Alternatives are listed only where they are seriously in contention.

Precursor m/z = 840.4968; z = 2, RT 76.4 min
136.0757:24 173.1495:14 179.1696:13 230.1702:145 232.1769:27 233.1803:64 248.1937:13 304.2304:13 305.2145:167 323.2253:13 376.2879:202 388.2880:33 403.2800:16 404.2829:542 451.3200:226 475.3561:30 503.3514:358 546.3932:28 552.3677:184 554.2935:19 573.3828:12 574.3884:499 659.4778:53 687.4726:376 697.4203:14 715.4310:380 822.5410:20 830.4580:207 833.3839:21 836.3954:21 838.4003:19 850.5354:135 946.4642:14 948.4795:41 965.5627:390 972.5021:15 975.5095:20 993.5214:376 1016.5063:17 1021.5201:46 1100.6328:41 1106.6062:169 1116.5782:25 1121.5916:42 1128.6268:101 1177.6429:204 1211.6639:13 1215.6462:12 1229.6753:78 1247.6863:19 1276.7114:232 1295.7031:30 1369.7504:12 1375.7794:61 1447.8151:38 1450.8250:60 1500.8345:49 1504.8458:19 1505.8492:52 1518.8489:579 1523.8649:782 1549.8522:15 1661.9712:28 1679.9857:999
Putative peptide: [TMTpro]-VVAIYDYTK[TMTpro] (confidence 0.99)
PTMs: a TMTpro tag on the N-terminus and a TMTpro tag on K9; Error: -0.0 ppm; Cleavages seen: 8 of 8; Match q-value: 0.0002
Peak annotations:
| m/z | ion |
|---|---|
| 136.0757 | imm Y |
| 305.2145 | whole tag |
| 376.2879 | a1 |
| 404.2829 | b1 |
| 451.3200 | y1 |
| 475.3561 | a2 |
| 503.3514 | b2 |
| 546.3932 | a3 |
| 552.3677 | y2 |
| 574.3884 | b3 |
| 659.4778 | a4 |
| 687.4726 | b4 |
| 697.4203 | y3-H2O |
| 715.4310 | y3 |
| 822.5410 | a5 |
| 830.4580 | y4 |
| 850.5354 | b5 |
| 965.5627 | b6 |
| 975.5095 | y5-H2O |
| 993.5214 | y5 |
| 1100.6328 | a7 |
| 1106.6062 | y6 |
| 1128.6268 | b7 |
| 1177.6429 | y7 |
| 1211.6639 | b8-H2O |
| 1229.6753 | b8 |
| 1276.7114 | y8 |
| 1679.9857 | precursor |

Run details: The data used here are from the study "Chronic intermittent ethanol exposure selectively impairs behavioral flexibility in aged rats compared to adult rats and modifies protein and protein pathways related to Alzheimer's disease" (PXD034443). Taxon: Rattus norvegicus. Digestion enzyme: trypsin. The instrument was Q Exactive HF.